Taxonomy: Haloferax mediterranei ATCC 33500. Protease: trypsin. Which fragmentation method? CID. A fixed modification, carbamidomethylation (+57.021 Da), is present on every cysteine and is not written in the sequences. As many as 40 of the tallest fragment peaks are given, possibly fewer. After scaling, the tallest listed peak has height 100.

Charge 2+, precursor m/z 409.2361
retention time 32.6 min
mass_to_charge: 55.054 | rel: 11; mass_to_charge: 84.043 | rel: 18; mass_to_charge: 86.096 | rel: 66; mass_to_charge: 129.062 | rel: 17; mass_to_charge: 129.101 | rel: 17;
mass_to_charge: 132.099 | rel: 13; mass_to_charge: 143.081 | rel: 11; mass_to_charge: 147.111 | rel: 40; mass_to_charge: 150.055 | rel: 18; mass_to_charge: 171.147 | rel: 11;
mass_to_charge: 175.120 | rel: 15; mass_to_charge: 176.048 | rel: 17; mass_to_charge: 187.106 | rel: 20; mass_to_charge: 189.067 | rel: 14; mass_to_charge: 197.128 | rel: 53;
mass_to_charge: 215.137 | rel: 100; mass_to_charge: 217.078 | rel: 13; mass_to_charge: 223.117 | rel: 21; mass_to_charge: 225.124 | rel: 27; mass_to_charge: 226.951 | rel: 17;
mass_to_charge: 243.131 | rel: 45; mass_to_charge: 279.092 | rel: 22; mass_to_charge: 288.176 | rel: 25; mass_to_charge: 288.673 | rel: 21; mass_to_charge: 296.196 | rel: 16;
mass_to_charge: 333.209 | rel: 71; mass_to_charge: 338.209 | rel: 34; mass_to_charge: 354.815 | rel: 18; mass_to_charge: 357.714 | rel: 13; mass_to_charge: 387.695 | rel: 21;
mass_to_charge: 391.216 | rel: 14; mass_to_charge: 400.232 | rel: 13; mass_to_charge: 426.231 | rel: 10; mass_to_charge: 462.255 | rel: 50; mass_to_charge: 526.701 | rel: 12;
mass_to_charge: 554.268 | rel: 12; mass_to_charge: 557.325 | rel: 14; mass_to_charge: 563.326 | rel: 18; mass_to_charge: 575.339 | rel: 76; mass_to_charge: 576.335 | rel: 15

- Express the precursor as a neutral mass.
  816.458 Da, which is the difference m/z − 1.00728 multiplied by 2.

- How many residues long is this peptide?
  Its length is 7 residues.

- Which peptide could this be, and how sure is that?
  #1 EILESVK [strong, 90%]

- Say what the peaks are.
  y1 = 147.111; y3 = 333.209; y4 = 462.255; y5 = 575.339; y5(2+) = 288.176; b2 = 243.131; y1-18 = 129.101; y4-17(2+) = 223.117; y5-18 = 557.325; b2-18 = 225.124; b3-18 = 338.209; b5-18 = 554.268; a2 = 215.137; parent-18(2+) = 400.232; int. SV = 187.106; int. ES = 217.078; imm E-18 = 84.043; imm L/I = 86.096

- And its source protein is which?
  acetate--CoA ligase (ADP-forming) (HFX_0998, I3R3A6), residues 468 to 474.

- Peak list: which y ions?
  y1, y3, y4 and y5.